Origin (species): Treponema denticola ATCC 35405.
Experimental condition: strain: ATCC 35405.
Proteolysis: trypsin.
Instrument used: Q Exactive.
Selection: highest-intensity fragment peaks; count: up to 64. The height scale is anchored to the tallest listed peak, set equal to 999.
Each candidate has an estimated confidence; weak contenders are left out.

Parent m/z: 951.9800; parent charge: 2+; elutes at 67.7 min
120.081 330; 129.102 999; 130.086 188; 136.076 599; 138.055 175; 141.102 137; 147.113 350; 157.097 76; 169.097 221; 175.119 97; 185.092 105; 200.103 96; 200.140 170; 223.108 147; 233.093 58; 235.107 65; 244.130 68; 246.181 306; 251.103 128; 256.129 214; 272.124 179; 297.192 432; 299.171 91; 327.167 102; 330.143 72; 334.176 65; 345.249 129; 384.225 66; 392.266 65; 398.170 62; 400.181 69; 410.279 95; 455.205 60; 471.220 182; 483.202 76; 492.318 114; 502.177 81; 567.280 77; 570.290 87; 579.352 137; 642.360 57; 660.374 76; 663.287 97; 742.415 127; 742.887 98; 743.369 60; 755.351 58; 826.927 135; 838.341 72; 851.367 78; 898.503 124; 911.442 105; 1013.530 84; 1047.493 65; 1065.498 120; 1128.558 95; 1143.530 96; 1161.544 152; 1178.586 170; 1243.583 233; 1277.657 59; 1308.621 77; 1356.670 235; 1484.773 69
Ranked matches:
#1 YSPAKLDDDGVYSFVVK 99%
Chemical formula: C88H131N19O28
Monoisotopic mass: 1901.9411 Da
Precursor error: +2.3 ppm
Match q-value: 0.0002
From protein: peptidylprolyl isomerase (TDE_2391, Q73JM6)
Position in protein: 208-224
Species: Treponema denticola
Measured neutral mass: 1901.945 Da
Order not shown by the fragments: Y1-S2, P3-A4, G10-V11
Peak annotations: 120.08 [imm(F)], 129.10 [y1-H2O], 130.09 [y1-NH3], 136.08 [imm(Y)], 141.10 [int. PA-CO], 147.11 [y1], 157.10 [int. GV], 169.10 [int. PA], 185.09 [int. SP], 200.14 [int. AK], 223.11 [a2], 233.09 [b2-H2O], 235.11 [int. SF], 246.18 [y2], 251.10 [b2], 256.13 [int. SPA], 272.12 [int. DGV], 297.19 [int. PAK], 330.14 [b3-H2O], 334.18 [int. SFV], 345.25 [y3], 384.23 [int. SPAK], 398.17 [int. YSF], 410.28 [int. PAKL], 492.32 [y4], 579.35 [y5], 642.36 [b6-H2O], 660.37 [b6], 742.42 [y6], 742.89 [y13++], 826.93 [y15++], 898.50 [y8], 1013.53 [y9], 1128.56 [y10], 1143.53 [b11-H2O], 1161.54 [b11], 1243.58 [y11], 1356.67 [y12], 1484.77 [y13]